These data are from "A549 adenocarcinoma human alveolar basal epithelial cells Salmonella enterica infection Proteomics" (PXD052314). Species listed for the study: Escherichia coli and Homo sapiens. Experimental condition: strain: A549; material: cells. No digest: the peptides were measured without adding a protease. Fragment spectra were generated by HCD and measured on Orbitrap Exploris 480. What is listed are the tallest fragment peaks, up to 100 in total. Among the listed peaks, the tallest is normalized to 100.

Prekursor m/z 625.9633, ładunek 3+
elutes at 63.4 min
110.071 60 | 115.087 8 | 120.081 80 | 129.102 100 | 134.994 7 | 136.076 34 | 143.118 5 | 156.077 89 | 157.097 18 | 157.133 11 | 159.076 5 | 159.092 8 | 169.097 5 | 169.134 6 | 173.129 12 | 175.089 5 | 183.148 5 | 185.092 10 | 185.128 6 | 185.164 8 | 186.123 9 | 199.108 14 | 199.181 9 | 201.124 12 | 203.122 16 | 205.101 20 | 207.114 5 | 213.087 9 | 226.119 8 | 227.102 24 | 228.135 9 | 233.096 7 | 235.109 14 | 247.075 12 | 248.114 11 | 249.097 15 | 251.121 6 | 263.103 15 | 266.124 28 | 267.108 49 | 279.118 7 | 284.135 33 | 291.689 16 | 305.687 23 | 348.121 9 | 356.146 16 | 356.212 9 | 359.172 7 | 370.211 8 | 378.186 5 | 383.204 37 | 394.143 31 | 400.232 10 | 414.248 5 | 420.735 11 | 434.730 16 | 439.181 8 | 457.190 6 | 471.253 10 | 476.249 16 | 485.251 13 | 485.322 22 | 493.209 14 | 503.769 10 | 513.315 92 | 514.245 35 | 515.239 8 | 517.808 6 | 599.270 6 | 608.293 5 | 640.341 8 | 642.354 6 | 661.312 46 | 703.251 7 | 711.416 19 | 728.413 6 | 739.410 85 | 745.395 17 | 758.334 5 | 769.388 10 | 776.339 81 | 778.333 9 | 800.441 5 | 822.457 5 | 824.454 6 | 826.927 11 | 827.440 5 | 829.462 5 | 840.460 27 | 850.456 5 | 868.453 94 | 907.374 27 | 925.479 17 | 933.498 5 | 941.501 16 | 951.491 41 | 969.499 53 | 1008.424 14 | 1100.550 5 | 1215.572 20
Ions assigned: 129.102 a2, 868.453 b8, 513.315 b5, 156.077 y1, 739.410 b7, 776.339 y6, 120.081 immonium F, 110.071 immonium H, 969.499 b9, 267.108 y2-17, 661.312 y5, 951.491 b9-18, 383.204 y3, 514.245 y4, 284.135 y2, 394.143 internal MDF, 266.124 y2-18, 840.460 a8, 907.374 y7, 227.102 internal PE, 305.687 b6^2, 485.322 a5, 1215.572 b11, 205.101 internal TM-28, 711.416 a7, 157.097 b2, 356.146 internal PEE, 434.730 b8^2, 941.501 a9, 476.249 b9-18^2, 263.103 internal DF, 235.109 internal DF-28, 199.108 internal PE-28, 493.209 internal DFMV, 1008.424 y8, 485.251 b9^2, 247.075 internal MD, 173.129 internal SL-28, 201.124 internal SL, 400.232 b4, 228.135 internal VQ, 348.121 internal TMD, 370.211 b7^2, 279.118 internal FM, 233.096 internal TM, 251.121 internal FM-28, 457.190 internal PEET, 758.334 y6-18, 608.293 b11^2, 378.186 internal FMV, 414.248 internal GRSL, 1100.550 b10
Proposed peptide: VGRSLPEETMDFMVQH
Confidence: very high
Error: +1.4 ppm
Explained intensity: 78%
Backbone bonds with an ion: 13 of 15
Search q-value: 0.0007
From protein: Sulfotransferase 1A3 (SULT1A3, P0DMM9)
Location: 211-226
Protein's organism: Homo sapiens
Observed mass: 1874.868 Da
Order not shown by the fragments: V1-G2, R3-S4